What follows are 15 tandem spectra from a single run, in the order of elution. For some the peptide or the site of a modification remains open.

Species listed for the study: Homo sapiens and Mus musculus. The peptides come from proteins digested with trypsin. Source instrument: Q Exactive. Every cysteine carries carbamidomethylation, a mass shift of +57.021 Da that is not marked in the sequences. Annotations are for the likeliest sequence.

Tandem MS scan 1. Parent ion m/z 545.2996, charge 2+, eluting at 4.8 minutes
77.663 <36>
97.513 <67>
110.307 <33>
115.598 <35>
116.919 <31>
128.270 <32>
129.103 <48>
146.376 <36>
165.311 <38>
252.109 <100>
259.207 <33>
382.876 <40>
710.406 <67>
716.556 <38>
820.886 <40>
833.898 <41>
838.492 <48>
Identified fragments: {"b_2": 252.109, "y_7": 710.406, "y_8": 838.492}
Candidate peptides:
#1 NHKGGVPPQR [possible]

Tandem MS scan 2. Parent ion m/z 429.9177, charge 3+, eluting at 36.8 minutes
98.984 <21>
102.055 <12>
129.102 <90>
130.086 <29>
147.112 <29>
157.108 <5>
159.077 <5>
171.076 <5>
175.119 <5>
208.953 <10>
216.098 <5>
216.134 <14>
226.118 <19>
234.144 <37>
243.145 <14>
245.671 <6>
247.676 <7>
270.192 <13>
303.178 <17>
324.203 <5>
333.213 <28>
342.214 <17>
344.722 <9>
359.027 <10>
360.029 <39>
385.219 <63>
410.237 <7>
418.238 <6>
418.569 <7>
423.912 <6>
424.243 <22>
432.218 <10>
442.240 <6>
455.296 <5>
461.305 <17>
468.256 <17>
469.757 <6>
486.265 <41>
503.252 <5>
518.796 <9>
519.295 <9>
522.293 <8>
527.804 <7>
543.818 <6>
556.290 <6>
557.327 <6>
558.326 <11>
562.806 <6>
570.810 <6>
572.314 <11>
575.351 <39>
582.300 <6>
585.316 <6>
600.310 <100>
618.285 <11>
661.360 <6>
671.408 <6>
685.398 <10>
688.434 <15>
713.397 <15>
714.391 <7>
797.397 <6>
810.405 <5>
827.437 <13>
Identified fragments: {"b_5": 600.310, "y_1-H2O": 129.102, "b_3": 385.219, "b_4": 486.265, "y_5": 575.351, "y_2": 234.144, "y_1-NH3": 130.086, "y_1": 147.112, "y_3": 333.213, "prec-NH3+++": 424.243, "y_4": 461.305, "b_4-H2O": 468.256, "int. NKV": 342.214, "y_6": 688.434, "b_6": 713.397, "y_2-H2O": 216.134, "int. NK": 243.145, "b_7": 827.437, "b_2": 270.192, "a_5": 572.314, "y_5-NH3": 558.326, "a_6": 685.398, "y_6++": 344.722, "b_9-NH3++": 519.295, "b_9-H2O++": 518.796, "b_9++": 527.804, "y_6-NH3": 671.408, "prec-H2O+++": 423.912, "b_10-NH3++": 562.806, "b_8-NH3++": 469.757, "b_5-H2O": 582.300, "int. TN": 216.098, "int. LNKV": 455.296, "b_7-NH3": 810.405}
Candidate peptides:
#1 RIDTNLNKVSK [confident]
Calculated mass: 1286.7306 Da
From protein: Succinate dehydrogenase [ubiquinone] iron-sulfur subunit, mitochondrial (SDHB, P21912)

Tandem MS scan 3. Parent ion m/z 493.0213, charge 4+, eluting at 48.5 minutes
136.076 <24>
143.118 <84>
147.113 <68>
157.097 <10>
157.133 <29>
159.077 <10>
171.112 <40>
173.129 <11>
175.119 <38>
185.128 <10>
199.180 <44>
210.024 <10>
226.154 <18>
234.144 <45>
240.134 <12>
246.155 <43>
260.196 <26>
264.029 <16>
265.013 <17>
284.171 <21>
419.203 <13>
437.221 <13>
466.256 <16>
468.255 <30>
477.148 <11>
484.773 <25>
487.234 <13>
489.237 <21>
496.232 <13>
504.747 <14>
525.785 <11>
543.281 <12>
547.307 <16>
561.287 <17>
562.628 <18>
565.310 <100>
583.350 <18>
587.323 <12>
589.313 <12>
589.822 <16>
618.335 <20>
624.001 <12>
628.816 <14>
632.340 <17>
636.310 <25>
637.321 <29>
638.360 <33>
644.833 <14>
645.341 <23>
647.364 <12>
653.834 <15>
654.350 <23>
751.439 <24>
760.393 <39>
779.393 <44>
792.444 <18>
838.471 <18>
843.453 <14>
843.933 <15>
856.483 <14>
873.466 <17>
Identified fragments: {"y_5": 565.310, "a_2": 143.118, "y_1": 147.113, "y_14++": 779.393, "b_2": 171.112, "y_4": 468.255, "y_11++": 637.321, "y_2": 284.171, "b_16+++": 562.628, "y_7": 792.444, "b_5-H2O++": 226.154, "b_6": 583.350, "b_16++": 843.453, "int. PPSH": 419.203, "b_11++": 589.313, "y_17+++": 624.001}
Candidate peptides:
#1 VALKGNIETNHNLPPSHK [confident]
Calculated mass: 1968.0541 Da

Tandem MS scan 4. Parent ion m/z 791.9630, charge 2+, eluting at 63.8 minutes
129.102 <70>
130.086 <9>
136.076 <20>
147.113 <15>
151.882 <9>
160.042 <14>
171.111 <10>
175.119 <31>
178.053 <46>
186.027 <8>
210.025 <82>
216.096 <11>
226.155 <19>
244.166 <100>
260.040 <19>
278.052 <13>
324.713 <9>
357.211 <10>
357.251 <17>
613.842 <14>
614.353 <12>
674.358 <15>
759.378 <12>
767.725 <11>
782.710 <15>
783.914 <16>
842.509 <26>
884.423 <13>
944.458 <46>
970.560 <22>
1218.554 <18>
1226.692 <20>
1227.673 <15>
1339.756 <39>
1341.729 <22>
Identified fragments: {"y_2": 244.166, "y_1-H2O": 129.102, "b_12": 1339.756, "y_12": 1341.729, "y_9": 970.560, "y_2-H2O": 226.155, "y_3": 357.251, "y_1": 147.113, "b_11++": 613.842, "b_3": 357.211, "y_1-NH3": 130.086}
Candidate peptides:
#1 KIDQKAVDSQILPK [probable]
Calculated mass: 1581.9090 Da
From protein: Large ribosomal subunit protein eL6 (RPL6, Q02878)

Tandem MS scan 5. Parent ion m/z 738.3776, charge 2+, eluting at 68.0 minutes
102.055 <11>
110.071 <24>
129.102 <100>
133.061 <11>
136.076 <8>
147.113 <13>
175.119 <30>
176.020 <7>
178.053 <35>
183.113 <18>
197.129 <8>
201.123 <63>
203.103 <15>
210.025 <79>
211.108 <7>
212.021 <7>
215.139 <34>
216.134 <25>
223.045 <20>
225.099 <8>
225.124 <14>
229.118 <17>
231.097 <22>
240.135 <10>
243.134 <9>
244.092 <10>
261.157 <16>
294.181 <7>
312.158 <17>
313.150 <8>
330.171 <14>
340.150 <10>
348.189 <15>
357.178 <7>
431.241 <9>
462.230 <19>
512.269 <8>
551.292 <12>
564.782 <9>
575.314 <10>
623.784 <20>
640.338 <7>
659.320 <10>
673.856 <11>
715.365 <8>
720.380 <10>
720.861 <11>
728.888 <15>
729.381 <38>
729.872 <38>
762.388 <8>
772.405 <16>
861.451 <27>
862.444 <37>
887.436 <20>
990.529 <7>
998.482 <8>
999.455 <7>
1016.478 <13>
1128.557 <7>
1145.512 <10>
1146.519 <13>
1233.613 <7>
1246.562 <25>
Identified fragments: {"prec-H2O++": 729.381, "prec-NH3++": 729.872, "y_7": 862.444, "a_2": 215.139, "y_4": 462.230, "y_2": 261.157, "y_3": 348.189, "a_3": 330.171, "b_2-H2O": 225.124, "y_9-NH3++": 551.292, "a_1": 102.055, "y_11++": 673.856, "y_1": 133.061, "b_3-H2O": 340.150, "y_5": 575.314, "b_2": 243.134, "b_9++": 564.782, "b_6": 715.365, "y_10": 1233.613, "y_8": 990.529, "int. LDQ": 357.178, "b_9": 1128.557}
Candidate peptides:
#1 ELDQKTWLNSKN [confident]
Calculated mass: 1474.7416 Da
From protein: Protein CEBPZOS (CEBPZOS, A8MTT3)

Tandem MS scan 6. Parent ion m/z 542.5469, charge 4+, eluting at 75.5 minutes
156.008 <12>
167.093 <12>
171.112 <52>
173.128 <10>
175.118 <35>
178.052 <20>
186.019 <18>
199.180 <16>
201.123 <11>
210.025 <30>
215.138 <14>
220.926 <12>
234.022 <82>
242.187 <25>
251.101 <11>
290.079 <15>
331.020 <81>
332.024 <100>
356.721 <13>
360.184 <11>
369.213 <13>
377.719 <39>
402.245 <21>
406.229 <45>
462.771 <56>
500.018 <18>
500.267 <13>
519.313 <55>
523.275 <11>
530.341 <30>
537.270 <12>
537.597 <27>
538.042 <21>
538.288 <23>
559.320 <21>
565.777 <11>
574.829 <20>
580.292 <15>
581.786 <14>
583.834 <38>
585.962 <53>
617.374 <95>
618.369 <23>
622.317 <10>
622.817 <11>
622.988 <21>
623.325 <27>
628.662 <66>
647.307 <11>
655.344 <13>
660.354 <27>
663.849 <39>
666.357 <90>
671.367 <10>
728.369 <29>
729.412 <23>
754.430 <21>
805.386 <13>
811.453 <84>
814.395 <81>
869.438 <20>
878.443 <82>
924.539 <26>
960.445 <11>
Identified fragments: {"y_5": 617.374, "y_17+++": 666.357, "y_7": 811.453, "y_15++": 878.443, "y_14++": 814.395, "y_16+++": 628.662, "y_8++": 462.771, "y_9++": 519.313, "y_15+++": 585.962, "b_2": 171.112, "y_7++": 406.229, "y_6++": 377.719, "y_11++": 663.849, "y_10++": 583.834, "y_1": 175.118, "y_4": 530.341, "y_12++": 728.369, "y_8": 924.539, "int. LK": 242.187, "prec-NH3++++": 538.288, "y_3": 402.245, "y_6": 754.430, "prec-H2O++++": 538.042, "y_15-H2O++": 869.438, "y_10-H2O++": 574.829, "y_17++++": 500.018, "int. EC": 290.079, "y_17++++ 13C": 500.267, "b_7++": 356.721, "y_14-H2O++": 805.386, "b_10++": 565.777, "b_11++ 13C": 622.817, "b_11++": 622.317}
Candidate peptides:
#1 GILKKGDECELLGHSKNIR [confident]
Calculated mass: 2166.1579 Da
From protein: Elongation factor Tu, mitochondrial (TUFM, P49411)

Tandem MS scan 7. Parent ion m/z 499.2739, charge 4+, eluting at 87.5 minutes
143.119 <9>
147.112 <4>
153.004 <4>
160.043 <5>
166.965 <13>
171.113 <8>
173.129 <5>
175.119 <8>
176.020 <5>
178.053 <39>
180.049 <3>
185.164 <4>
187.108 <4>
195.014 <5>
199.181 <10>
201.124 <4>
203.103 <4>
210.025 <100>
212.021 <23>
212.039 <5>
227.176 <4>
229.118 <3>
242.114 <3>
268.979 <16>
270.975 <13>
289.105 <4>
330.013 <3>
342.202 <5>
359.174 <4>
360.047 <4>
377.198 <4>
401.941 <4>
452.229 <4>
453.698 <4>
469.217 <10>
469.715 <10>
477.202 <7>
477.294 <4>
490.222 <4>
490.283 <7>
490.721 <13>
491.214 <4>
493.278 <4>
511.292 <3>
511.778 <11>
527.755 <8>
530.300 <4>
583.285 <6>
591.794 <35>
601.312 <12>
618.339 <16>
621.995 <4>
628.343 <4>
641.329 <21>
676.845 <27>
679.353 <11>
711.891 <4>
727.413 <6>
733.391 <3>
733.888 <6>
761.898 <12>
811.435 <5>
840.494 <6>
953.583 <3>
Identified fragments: {"y_9++": 591.794, "y_11++": 676.845, "y_10++": 641.329, "y_13++": 761.898, "y_8++": 511.778, "y_1": 175.119, "y_9-NH3++": 583.285, "y_12++ 13C": 733.888, "y_14++": 811.435, "b_2": 203.103, "b_3-H2O": 242.114, "b_6-H2O": 511.292, "y_12++": 733.391}
Candidate peptides:
#1 TTGLVGLAVCNTPHERLR [probable]
Calculated mass: 1993.0527 Da
From protein: NADH dehydrogenase [ubiquinone] 1 alpha subcomplex subunit 5 (NDUFA5, Q16718)

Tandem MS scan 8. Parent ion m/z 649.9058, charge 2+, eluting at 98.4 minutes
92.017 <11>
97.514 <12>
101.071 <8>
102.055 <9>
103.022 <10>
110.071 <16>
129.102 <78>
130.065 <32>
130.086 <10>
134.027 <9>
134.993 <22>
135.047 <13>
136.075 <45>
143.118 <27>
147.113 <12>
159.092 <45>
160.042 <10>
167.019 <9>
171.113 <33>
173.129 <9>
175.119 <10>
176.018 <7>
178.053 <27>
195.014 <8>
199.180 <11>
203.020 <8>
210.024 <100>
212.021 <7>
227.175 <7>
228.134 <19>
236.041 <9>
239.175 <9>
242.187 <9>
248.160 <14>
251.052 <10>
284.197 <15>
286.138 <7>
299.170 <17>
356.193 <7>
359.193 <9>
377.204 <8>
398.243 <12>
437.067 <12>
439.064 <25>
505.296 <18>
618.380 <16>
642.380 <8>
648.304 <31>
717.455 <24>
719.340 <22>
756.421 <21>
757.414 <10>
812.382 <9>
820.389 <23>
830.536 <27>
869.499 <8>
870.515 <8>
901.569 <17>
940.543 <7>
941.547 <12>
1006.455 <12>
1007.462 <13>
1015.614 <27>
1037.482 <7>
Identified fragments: {"y_1-H2O": 129.102, "b_2": 171.113, "y_7": 830.536, "y_9": 1015.614, "a_2": 143.118, "y_6": 717.455, "y_4": 505.296, "int. LNA": 299.170, "y_8": 901.569, "y_5": 618.380, "b_3": 284.197, "y_2": 248.160, "b_4": 398.243, "y_1": 147.113, "y_1-NH3": 130.086, "imm. E": 102.055, "y_3-H2O": 359.193, "y_3": 377.204}
Candidate peptides:
#1 GLLNAIVIKETK [confident]
Calculated mass: 1297.7969 Da
From protein: Ornithine aminotransferase, mitochondrial (OAT, P04181)

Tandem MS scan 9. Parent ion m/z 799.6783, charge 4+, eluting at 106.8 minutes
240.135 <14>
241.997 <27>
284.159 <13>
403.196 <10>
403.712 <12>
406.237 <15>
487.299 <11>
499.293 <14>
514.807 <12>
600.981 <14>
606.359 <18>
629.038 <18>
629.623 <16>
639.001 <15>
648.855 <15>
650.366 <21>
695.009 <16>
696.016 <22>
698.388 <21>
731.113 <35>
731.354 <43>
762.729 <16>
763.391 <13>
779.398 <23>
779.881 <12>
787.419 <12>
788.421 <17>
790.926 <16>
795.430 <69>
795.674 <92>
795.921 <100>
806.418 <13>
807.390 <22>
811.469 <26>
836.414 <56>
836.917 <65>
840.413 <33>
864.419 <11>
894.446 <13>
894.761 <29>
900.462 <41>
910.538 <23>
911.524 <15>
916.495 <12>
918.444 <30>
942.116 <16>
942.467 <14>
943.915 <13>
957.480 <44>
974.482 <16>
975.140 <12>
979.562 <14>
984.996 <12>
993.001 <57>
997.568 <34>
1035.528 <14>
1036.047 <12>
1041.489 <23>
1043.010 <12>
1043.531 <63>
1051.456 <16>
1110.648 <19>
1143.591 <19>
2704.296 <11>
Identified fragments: {"prec-NH3++++ 13C2": 795.921, "prec-NH3++++ 13C": 795.674, "prec-NH3++++": 795.430, "y_16++ 13C": 836.917, "y_20++": 1043.531, "y_19++": 993.001, "y_16++": 836.414, "y_18++": 957.480, "y_17++": 900.462, "b_9": 997.568, "b_7": 811.469, "b_8": 910.538, "y_15++": 779.398, "y_20+++": 696.016, "b_6": 698.388, "b_10": 1110.648, "y_22++": 1143.591, "b_11++": 606.359, "y_22+++": 762.729, "b_7++": 406.237, "y_13++": 648.855, "b_9-H2O": 979.562, "y_5": 499.293}
Candidate peptides:
#1 AERVLELVSITANKNTCPGDRSAITPGGLR [probable]
Calculated mass: 3194.6830 Da

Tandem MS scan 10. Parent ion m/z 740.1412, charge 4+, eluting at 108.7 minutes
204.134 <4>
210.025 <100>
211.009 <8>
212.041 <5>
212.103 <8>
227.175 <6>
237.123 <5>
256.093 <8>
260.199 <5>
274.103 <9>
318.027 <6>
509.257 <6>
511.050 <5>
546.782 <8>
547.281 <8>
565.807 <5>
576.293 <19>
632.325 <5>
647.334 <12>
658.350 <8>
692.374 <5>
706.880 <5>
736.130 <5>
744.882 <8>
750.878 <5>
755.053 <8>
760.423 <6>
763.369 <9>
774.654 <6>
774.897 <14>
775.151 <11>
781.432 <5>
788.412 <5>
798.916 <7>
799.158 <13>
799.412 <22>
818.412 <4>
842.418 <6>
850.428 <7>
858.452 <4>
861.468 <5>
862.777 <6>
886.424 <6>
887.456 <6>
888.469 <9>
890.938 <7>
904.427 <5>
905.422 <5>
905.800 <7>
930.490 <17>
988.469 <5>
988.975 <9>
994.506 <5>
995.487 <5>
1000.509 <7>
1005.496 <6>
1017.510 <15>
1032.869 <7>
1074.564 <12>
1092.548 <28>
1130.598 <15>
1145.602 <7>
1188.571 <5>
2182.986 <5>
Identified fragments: {"b_8": 930.490, "b_10": 1130.598, "y_10": 1074.564, "y_8": 888.469, "b_13++": 744.882, "y_11": 1145.602, "b_15++": 850.428, "y_7": 760.423, "b_10++": 565.807, "y_2": 260.199}
Candidate peptides:
#1 AMKEENVKTVLMNPNIASVQTNEVGLK [probable]
Calculated mass: 2956.5362 Da

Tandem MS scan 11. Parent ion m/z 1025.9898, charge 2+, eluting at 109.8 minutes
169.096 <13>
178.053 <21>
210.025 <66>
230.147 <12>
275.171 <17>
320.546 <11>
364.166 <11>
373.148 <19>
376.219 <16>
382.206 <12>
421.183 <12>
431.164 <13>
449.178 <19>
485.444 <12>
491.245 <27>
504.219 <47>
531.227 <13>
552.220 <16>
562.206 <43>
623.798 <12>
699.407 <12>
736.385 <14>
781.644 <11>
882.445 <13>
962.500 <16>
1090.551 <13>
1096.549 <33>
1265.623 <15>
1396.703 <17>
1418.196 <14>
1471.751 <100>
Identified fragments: {"y_14": 1471.751, "b_7-H2O": 562.206, "y_5": 491.245, "b_6": 449.178, "y_3": 275.171, "y_9": 962.500, "y_4": 376.219, "y_14++": 736.385, "y_10": 1090.551, "int. PA": 169.096, "b_6-H2O": 431.164, "a_6": 421.183, "int. PANV": 382.206}
Candidate peptides:
#1 GGYGGGMPANVQMQLVDTKAG [probable]
Calculated mass: 2049.9612 Da
From protein: CDC42 small effector protein 2 (CDC42SE2, Q9NRR3)

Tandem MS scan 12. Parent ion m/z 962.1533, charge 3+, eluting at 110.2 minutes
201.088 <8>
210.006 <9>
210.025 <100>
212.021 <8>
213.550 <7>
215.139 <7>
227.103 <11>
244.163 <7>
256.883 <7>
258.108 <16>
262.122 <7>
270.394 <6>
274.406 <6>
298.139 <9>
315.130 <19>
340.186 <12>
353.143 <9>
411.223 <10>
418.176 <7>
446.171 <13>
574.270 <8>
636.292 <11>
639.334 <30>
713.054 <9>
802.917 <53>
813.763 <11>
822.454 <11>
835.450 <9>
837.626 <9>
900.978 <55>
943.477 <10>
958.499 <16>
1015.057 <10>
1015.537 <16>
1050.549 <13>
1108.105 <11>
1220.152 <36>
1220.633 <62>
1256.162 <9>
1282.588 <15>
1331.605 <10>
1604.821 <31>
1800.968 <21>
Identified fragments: {"y_16++": 900.978, "y_14++": 802.917, "y_22++": 1220.152, "y_14": 1604.821, "int. PELALD": 639.334, "y_16": 1800.968, "int. QDA": 315.130, "int. GEA": 258.108, "y_17++": 958.499, "y_19++": 1050.549, "b_5": 446.171, "int. PEL": 340.186, "y_5": 636.292, "int. APEL": 411.223, "int. EAP": 298.139, "a_5": 418.176}
Candidate peptides:
#1 MGGEAPELALDPVPQDASTKKLSECLK [possible]

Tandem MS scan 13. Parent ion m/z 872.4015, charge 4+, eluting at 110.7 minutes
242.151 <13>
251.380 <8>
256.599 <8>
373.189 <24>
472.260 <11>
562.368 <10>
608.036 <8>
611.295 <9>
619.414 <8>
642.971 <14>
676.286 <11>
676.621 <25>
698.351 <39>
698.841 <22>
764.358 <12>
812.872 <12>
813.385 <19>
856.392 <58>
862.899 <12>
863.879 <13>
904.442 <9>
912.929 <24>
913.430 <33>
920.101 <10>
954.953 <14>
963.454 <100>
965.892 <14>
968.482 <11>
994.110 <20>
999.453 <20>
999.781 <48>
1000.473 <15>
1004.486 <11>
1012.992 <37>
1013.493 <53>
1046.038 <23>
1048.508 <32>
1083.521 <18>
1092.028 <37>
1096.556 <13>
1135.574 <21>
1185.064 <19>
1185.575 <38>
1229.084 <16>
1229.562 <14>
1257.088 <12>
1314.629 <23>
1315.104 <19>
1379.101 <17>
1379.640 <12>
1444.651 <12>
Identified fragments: {"y_17++": 1013.493, "y_20++": 1185.575, "y_15++": 913.430, "b_4": 373.189, "y_11++": 698.841, "y_23++": 1315.104, "y_13++": 813.385, "y_19-H2O++": 1083.521, "y_21++": 1229.084, "y_16-H2O++": 954.953, "y_16+++": 642.971, "y_24++": 1379.640, "b_5": 472.260, "y_17-H2O++": 1004.486, "y_24+++": 920.101, "y_15-H2O++": 904.442}
Candidate peptides:
#1 AMLGVQEEDGSWSAVTLSNDHNAQDERELER [likely]
#2 AMLGVQEEDGSWSAVTLSNDHNAQNERELER at M+1 [unlikely]

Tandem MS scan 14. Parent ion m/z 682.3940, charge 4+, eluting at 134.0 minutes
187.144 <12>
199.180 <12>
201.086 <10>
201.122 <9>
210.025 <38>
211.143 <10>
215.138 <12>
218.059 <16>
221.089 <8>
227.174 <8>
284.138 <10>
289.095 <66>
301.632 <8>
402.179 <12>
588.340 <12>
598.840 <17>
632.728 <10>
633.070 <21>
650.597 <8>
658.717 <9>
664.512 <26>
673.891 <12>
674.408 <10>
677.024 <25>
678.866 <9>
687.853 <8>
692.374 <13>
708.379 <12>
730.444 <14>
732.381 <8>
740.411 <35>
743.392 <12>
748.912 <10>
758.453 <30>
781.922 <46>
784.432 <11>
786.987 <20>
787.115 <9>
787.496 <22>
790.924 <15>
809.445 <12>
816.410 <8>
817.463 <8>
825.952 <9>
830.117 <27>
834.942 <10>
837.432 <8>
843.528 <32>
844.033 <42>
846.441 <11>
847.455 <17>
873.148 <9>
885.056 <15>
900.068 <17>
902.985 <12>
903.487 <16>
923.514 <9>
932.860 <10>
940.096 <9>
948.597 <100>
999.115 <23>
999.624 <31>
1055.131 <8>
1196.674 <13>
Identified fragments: {"y_16++": 948.597, "b_3": 289.095, "y_14++ 13C": 844.033, "y_14++": 843.528, "y_17++ 13C": 999.624, "y_17++": 999.115, "y_13++ 13C": 787.496, "y_13++": 786.987, "y_15++": 900.068, "b_2": 218.059, "y_12++": 730.444, "b_4": 402.179, "y_16+++": 632.728, "y_7": 817.463}
Candidate peptides:
#1 CGAIAEQTPILLLFLLRNSRKQGK [probable]
Calculated mass: 2725.5425 Da
From protein: Leucine-rich PPR motif-containing protein, mitochondrial (LRPPRC, P42704)

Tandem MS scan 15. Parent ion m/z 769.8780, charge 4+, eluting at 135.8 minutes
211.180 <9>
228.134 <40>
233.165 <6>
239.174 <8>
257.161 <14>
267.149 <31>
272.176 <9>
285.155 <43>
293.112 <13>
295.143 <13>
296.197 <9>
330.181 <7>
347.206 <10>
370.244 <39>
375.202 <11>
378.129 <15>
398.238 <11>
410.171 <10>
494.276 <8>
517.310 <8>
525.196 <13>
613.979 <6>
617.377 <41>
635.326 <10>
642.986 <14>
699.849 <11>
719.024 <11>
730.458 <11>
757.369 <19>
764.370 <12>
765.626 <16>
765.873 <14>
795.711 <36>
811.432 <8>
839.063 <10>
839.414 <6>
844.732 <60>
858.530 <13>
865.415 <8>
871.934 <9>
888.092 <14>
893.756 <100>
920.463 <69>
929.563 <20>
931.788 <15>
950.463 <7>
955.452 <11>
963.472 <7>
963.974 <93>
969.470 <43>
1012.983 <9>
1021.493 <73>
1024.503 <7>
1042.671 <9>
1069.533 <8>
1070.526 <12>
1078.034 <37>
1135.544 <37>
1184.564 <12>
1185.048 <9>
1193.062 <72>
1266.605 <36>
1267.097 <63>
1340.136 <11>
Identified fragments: {"y_22+++": 893.756, "y_16++": 963.974, "y_17++": 1021.493, "y_20++": 1193.062, "y_15++": 920.463, "y_21++ 13C": 1267.097, "y_21+++": 844.732, "b_4": 285.155, "y_25+++": 969.470, "b_3": 228.134, "a_5": 370.244, "y_19++": 1135.544, "y_18++": 1078.034, "y_21++": 1266.605, "y_20+++": 795.711, "b_4-H2O": 267.149, "y_19+++": 757.369, "prec-NH3++++": 765.626, "int. FDD": 378.129, "a_4": 257.161, "y_16+++": 642.986, "prec-NH3++++ 13C": 765.873, "int. FF": 295.143, "int. FFDD": 525.196, "y_20-NH3++": 1184.564, "y_12++": 764.370, "y_11++": 699.849, "int. FVQ": 375.202, "b_5": 398.238, "y_16-NH3++": 955.452, "y_18+++": 719.024, "y_22++": 1340.136, "y_10++": 635.326, "int. FFD": 410.171, "y_17-NH3++": 1012.983, "y_14++": 871.934, "y_18-NH3++": 1069.533, "y_24+++": 950.463, "y_15+++": 613.979}
Candidate peptides:
#1 GIGGIFFDDLDSPSKEEVFRFVQSCAR [confident]
Calculated mass: 3075.4760 Da
From protein: Oxygen-dependent coproporphyrinogen-III oxidase, mitochondrial (CPOX, P36551)
Looks chimeric with: WIQGLQETNPTLAQIPVVFR [z=3] - y_5 617.377, y_6 730.458, y_8 929.563, b_9 1070.526